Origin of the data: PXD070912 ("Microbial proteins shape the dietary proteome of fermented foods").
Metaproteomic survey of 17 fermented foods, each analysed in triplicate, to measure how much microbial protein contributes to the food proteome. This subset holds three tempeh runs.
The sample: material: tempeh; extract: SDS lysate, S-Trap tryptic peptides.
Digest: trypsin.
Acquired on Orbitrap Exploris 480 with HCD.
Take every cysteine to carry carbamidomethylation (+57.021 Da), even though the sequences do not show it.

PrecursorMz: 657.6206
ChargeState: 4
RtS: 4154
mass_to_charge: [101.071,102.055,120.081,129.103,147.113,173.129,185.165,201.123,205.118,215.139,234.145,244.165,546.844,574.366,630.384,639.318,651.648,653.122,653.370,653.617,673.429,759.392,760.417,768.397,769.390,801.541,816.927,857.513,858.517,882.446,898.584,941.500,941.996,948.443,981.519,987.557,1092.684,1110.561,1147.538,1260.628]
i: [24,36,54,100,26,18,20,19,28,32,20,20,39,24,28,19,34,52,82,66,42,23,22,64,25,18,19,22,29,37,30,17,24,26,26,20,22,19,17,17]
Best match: EIFRTDGEQALKFPPPKVIQVSK
Confidence: fairly high
Alternative assignments: nothing close
Monoisotopic mass: 2626.4483 Da
Share of listed intensity explained: 65%
Cleavages seen: 10 of 22
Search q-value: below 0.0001
Stretches of unproven order: E1-E8, Q9-A10, K12-F13, P16-K17, I19-V21
Marked peaks:
- imm Q, 101.07
- a1, 102.06
- imm F, 120.08
- y1-H2O, 129.10
- y1, 147.11
- a2, 215.14
- y2, 234.15
- y10²⁺, 546.84
- y5, 574.37
- precursor-H2O⁴⁺, 653.12
- precursor-NH3⁴⁺, 653.37
- precursor-NH3⁴⁺ 13C, 653.62
- y6, 673.43
- b13-H2O²⁺, 759.39
- b13²⁺, 768.40
- b14²⁺, 816.93
- y8, 898.58
- b8, 948.44
- y10, 1092.68
- b10, 1147.54
- b11, 1260.63